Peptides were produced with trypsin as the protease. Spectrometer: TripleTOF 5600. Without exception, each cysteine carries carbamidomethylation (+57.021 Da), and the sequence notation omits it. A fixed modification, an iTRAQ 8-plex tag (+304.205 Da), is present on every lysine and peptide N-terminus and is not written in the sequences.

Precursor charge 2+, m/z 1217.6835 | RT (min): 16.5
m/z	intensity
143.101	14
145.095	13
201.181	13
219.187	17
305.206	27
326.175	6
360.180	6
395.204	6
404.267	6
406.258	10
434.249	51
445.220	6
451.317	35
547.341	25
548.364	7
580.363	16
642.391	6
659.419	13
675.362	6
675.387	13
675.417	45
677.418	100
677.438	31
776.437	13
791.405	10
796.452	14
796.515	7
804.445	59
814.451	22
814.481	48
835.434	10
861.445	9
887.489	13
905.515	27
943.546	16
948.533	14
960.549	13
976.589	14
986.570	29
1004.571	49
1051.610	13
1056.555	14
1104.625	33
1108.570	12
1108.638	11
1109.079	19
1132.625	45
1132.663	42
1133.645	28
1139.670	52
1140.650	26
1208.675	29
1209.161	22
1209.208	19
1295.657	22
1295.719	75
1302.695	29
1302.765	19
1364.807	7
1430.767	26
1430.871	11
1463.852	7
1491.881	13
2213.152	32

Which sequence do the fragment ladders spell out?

Precursor m/z 1217.6835, charge 2+, neutral mass 2433.352 Da.

y ions, from the C-terminus, starting at water plus a proton (19.018):
y1 451.317: +432.299 = K(+304.21)
y2 580.363: +129.046 = E
y3 677.418: +97.055 = P
y4 814.481: +137.063 = H
y ion 1302.695: +488.214 = an unassigned stretch
y ion 1430.767: +128.072 = Q
Interval from the last y ion to the full peptide (MH+): 1003.59 = an unassigned stretch

b series, reading in from the N-terminus, initial value a proton (1.007):
b1 434.249: +433.242 = E with the terminal +304.21
b2 547.341: +113.092 = L/I
b3 675.387: +128.046 = Q
b4 804.445: +129.058 = E
b6 1004.571: +200.126 = possibly L/I + S, or T + V
b7 1132.625: +128.054 = Q

These steps get as far as ELQE<200.126>Q<488.214>HPEK, leaving the gaps open. Leu and Ile weigh the same, so both are written L.

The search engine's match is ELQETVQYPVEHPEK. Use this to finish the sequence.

200.126 Da is TV, whose residues add up to 200.116.
488.214 Da is YPVE, whose residues add up to 488.227.
The peptide's calculated mass is 2433.300 Da.

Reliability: 0.99
Fragment annotation: [(326.18, "int. PVE"), (406.26, "a1"), (434.25, "b1"), (451.32, "y1"), (547.34, "b2"), (580.36, "y2"), (675.39, "b3"), (677.42, "y3"), (796.45, "y4-18"), (804.45, "b4"), (814.48, "y4"), (887.49, "b5-18"), (1004.57, "b6"), (1104.63, "a7"), (1132.63, "b7"), (1208.68, "parent-18^2"), (1209.16, "parent-17^2"), (1295.66, "b8"), (1302.70, "y8"), (1430.77, "y9")]